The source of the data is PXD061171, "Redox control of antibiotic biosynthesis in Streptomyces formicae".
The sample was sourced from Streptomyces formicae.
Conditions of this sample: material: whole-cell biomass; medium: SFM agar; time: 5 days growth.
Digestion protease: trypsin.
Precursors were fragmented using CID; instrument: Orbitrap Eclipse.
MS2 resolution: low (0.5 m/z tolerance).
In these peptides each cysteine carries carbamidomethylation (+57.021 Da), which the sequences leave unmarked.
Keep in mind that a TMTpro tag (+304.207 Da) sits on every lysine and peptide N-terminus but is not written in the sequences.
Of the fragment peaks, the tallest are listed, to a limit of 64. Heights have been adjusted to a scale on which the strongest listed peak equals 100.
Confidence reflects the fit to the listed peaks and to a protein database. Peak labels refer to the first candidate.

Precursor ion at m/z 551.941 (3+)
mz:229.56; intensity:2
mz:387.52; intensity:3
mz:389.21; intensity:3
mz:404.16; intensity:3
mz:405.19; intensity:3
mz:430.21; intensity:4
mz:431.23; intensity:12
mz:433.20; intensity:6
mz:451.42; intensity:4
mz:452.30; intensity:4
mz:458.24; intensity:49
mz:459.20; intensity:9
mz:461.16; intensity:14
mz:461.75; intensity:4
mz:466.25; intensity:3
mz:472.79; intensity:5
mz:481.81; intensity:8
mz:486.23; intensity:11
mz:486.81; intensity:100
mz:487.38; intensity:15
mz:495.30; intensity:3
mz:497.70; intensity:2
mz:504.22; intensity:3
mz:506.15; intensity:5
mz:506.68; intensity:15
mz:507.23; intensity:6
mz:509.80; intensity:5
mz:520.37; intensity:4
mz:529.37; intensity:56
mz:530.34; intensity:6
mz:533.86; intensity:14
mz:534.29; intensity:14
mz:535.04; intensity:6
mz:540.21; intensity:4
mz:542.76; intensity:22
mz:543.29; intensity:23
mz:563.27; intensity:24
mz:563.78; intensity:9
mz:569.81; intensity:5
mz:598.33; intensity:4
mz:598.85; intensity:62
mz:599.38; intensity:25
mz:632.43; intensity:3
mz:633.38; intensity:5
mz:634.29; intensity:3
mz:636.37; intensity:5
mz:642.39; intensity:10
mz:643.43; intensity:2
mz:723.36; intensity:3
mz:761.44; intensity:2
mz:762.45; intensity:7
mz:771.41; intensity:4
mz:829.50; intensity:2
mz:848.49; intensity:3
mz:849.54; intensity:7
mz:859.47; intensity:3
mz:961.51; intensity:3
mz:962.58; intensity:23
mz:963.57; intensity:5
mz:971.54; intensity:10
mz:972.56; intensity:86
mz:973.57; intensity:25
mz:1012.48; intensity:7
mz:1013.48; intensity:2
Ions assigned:
458.24: y4
459.20: y4 13C
466.25: y8^2
506.68: b6^2
509.80: y9^2
529.37: y5
530.34: y5 13C
563.27: b7^2
598.85: b8^2
636.37: b3
642.39: y6
643.43: y6 13C
723.36: b4
771.41: y7
1012.48: b6
1013.48: b6 13C
Candidate: TTESCELAPGER 90%
Share of listed intensity explained: 33%
Backbone bonds with an ion: 6 of 11
Protein: Deoxyuridine 5'-triphosphate nucleotidohydrolase (dut, A0A291QHV0)
Species: Streptomyces formicae
Measured neutral mass: 1652.801 Da
Order not shown by the fragments: T1-E3, P9-R12